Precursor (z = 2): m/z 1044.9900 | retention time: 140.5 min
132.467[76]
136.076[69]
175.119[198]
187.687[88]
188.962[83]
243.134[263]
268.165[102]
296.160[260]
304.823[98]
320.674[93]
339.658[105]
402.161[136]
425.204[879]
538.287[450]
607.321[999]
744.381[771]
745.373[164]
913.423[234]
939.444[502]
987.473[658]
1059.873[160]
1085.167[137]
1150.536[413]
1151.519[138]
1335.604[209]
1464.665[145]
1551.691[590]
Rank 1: [-17.0265]-QALEISENAYGADHPYTAR, 99%
PTMs: cyclisation to pyroglutamate on the N-terminus | Molecular formula: C91H133N25O32 | Theoretical neutral mass: 2087.9548 Da | Cleavages seen: 10 of 18 | Protein match: Nephrocystin-3 (NPHP3, Q7Z494) | Location: 1010-1028 | Observed mass: 2087.965 Da | Order not fixed by the main ion series: Q1-L3, N8-A9, G11-D13, P15-A18
Ions assigned: 175.12 -> y1 | 607.32 -> y5 | 744.38 -> y6 | 987.47 -> y9 | 1150.54 -> y10 | 1335.60 -> y12 | 1464.67 -> y13 | 1551.69 -> y14 | 296.16 -> b3 | 425.20 -> b4 | 538.29 -> b5 | 939.44 -> b9 | 913.42 -> y8-NH3 | 268.17 -> a3 | 243.13 -> internal-LE | 402.16 -> internal-SENA | 136.08 -> Imm-Y

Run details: Taxonomy: Homo sapiens. Recorded for this sample: strain: HEK293T; material: cells; method: Q Exactive, data-dependent MS/MS. Proteolysis: trypsin. MS/MS fragmentation: HCD.